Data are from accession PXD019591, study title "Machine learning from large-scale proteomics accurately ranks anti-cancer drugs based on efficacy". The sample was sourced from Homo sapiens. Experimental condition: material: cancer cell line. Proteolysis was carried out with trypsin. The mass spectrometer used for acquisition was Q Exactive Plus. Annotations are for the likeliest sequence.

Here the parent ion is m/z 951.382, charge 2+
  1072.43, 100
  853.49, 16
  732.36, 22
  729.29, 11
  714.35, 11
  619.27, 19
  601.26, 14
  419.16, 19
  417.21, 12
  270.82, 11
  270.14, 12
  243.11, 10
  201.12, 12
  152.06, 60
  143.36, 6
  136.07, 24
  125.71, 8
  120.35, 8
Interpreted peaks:
1072.43,b8
Sequence: NEVY(+79.97)LMKNT(+79.97)MENQK
Posterior probability: 60%
Measured neutral mass: 1900.749 Da